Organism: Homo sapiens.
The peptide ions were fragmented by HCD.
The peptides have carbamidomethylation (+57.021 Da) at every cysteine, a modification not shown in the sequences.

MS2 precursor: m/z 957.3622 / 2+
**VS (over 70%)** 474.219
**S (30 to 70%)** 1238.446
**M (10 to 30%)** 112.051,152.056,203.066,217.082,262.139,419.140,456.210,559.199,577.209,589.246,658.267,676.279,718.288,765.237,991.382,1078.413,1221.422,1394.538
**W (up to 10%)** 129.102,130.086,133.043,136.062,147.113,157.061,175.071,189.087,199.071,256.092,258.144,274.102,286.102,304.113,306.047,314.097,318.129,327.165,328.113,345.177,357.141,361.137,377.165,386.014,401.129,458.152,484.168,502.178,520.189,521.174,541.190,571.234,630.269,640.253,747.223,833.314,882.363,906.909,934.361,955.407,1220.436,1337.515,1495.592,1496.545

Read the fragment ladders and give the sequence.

Given a precursor m/z of 957.3622 and a charge of 2+, the neutral mass equals 1912.710 Da.

y ions in order from the C-terminus, measured from water plus a proton (19.018):
y1 147.113: +128.095 = K
y2 262.139: +115.026 = D
y3 377.165: +115.026 = D
y4 474.219: +97.054 = P
y5 589.246: +115.027 = D
y6 718.288: +129.042 = E
y7 833.314: +115.026 = D
y8 934.361: +101.047 = T
y9 991.382: +57.021 = G
y10 1078.413: +87.031 = S
y11 1238.446: +160.033 = C(+57.02)
y12 1337.515: +99.069 = V
y13 1394.538: +57.023 = G
y14 1495.592: +101.054 = T
How far from the last y ion to MH+? 418.13 = a gap, left open

b series, read from the N-terminus, starting from a proton (1.007):
b2 203.066: +202.059 = a gap (could be A + M, or D + S, in either order)
b3 304.113: +101.047 = T
b4 419.140: +115.027 = D
b5 520.189: +101.049 = T
b6 577.209: +57.020 = G
b7 676.279: +99.070 = V

Together the steps give {202.059}TDTGVCSGTDEDPDDK, with each open stretch written as its mass.

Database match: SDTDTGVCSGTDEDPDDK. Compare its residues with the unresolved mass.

202.059 = SD (calculated 202.059)
Calculated mass 1912.712 Da; observed 1912.710 Da.

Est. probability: 99%
Ions assigned: y1-H2O at 129.102, y1-NH3 at 130.086, imm. C(cam) at 133.043, y1 at 147.113, a2 at 175.071, int. DT-CO at 189.087, int. DT-H2O at 199.071, b2 at 203.066, int. DT at 217.082, int. DTG-H2O at 256.092, int. TGV at 258.144, y2 at 262.139, int. DTG at 274.102, b3-H2O at 286.102, b3 at 304.113, int. TDT at 318.129, int. DPD at 328.113, int. SGTD at 361.137, y3 at 377.165, b4-H2O at 401.129, b4 at 419.140, y4-H2O at 456.210, y4 at 474.219, b5-H2O at 502.178, b5 at 520.189, b6-H2O at 559.199, y5-H2O at 571.234, b6 at 577.209, y5 at 589.246, b7-H2O at 658.267, b7 at 676.279, y6 at 718.288, y7 at 833.314, y8 at 934.361, y9 at 991.382, y10 at 1078.413, y11-H2O at 1220.436, y11-NH3 at 1221.422, y11 at 1238.446, y12 at 1337.515, y13 at 1394.538, y14 at 1495.592